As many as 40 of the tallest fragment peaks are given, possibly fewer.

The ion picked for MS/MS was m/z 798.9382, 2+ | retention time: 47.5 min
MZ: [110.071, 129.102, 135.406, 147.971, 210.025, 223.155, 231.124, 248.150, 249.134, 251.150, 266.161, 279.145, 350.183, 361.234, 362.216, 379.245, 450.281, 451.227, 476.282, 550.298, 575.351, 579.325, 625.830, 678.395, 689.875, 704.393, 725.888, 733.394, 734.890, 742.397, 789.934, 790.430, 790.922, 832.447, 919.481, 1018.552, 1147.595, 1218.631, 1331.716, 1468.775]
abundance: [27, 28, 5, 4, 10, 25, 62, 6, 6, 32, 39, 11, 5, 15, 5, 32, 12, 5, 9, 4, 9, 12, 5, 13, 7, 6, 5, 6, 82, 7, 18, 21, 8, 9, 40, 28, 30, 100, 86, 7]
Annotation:
Imm-H 110.071
internal HI-CO 223.155
b2-H2O 248.150
b2-NH3 249.134
internal HI 251.150
b2 266.161
b3-H2O 361.234
b3-NH3 362.216
b3 379.245
b4 450.281
internal HIAE 451.227
y4 476.282
y5 575.351
b5 579.325
b6 678.395
b12^2+ 689.875
y6 704.393
y13-H2O^2+ 725.888
b13^2+ 733.394
y13^2+ 734.890
precursor-H2O^2+ 789.934
precursor-NH3^2+ 790.430
y7 832.447
y8 919.481
y9 1018.552
y10 1147.595
y11 1218.631
y12 1331.716
y13 1468.775
Peptide: KHIAEVSQEVTRSL, 99%
Theoretical neutral mass: 1595.8631 Da | Error: -0.8 ppm | Share of listed intensity explained: 82% | Cleavages seen: 12 of 13 | Neutral mass: 1595.862 Da | Residues whose order the peaks leave open: T11-R12

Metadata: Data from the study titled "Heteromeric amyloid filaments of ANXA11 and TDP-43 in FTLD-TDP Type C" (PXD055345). The origin of the sample is Homo sapiens. Sample conditions: material: prefrontal cortex, sarkosyl-insoluble filament extract; clinical group: FTLD-TDP type C; extract: sarkosyl-insoluble, chymotrypsin digest; fraction: 3. Protease: chymotrypsin. The measurements used Q Exactive Plus as the mass spectrometer and HCD for fragmentation.